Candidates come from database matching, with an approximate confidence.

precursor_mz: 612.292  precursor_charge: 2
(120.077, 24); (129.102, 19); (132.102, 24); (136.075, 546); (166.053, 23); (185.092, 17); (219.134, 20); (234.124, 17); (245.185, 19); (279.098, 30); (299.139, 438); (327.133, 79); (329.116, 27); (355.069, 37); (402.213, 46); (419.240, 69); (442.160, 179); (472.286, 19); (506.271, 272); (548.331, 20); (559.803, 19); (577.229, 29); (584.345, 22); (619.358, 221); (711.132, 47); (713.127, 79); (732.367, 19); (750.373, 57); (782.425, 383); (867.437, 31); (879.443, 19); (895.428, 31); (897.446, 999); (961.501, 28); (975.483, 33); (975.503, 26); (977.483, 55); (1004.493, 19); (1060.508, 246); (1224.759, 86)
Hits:
1. YYDYISPRF - 99%
Elemental formula: C60H78N12O16; Calculated monoisotopic mass: 1222.5659 Da; Intensity explained: 81%; Backbone bonds with an ion: 6 of 8; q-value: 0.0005; Protein match: 2-oxoglutarate dehydrogenase-like, mitochondrial (OGDHL, Q9ULD0); Location: 951-959; Organism: Homo sapiens; Observed mass: 1222.569 Da
What each peak is: {"419.240": "y3", "506.271": "y4", "619.358": "y5", "782.425": "y6", "897.446": "y7", "1060.508": "y8", "327.133": "b2", "442.160": "b3", "402.213": "y3-NH3", "879.443": "y7-H2O", "299.139": "a2", "185.092": "internal SP", "279.098": "internal YD", "136.075": "immonium Y"}

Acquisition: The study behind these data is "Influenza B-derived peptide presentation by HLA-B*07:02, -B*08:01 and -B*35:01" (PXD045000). Species sampled: Homo sapiens. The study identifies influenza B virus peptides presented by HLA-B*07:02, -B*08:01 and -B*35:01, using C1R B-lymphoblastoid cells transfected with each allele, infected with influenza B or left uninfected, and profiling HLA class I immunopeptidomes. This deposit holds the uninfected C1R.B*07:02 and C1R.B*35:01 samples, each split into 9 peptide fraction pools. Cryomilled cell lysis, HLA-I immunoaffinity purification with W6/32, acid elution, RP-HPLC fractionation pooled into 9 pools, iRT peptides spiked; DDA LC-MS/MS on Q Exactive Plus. Recorded for this sample: strain: C1R.B*07:02; material: B-lymphoblastoid cells; genotype: transfected with HLA-B*07:02; treatment: uninfected; extract: HLA class I peptides immunopurified with W6/32 antibody; fraction: pool 3. The workflow contained no protease digestion step.